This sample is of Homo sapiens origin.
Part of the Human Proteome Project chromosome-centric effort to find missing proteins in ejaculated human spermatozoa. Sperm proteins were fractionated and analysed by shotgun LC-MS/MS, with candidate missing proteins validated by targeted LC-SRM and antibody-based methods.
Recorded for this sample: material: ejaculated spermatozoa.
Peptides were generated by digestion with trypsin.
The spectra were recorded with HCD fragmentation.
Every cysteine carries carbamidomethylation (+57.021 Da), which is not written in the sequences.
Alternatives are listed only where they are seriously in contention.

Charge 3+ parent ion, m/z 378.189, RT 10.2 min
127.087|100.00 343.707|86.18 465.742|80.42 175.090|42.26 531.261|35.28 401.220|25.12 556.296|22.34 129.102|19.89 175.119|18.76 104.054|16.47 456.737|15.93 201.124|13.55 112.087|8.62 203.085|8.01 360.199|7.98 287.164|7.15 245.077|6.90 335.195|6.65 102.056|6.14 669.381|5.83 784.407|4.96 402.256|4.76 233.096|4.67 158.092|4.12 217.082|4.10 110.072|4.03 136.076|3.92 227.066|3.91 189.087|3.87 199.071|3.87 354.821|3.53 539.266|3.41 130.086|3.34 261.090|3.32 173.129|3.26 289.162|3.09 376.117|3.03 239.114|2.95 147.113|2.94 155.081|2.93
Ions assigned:
immonium E	102.056
immonium M	104.054
immonium R-NH3	112.087
y1-NH3	158.092
a2	175.090
y1	175.119
b2	203.085
int. ED-CO	217.082
int. ED-H2O	227.066
int. ME-CO	233.096
int. ED	245.077
int. ME	261.090
y5^2	287.164
y2	289.162
y6-NH3^2	335.195
y6^2	343.707
y3	360.199
int. MED	376.117
y7^2	401.220
y8-H2O^2	456.737
y8^2	465.742
y9^2	531.261
y5-NH3	556.296
y6-NH3	669.381
y7-NH3	784.407
Possible identities:
- AMEDLGRANR, 99%
Molecular formula: C44H77N17O16S; Theoretical neutral mass: 1131.5455 Da; Matched intensity: 71%; Cleavages seen: 8 of 9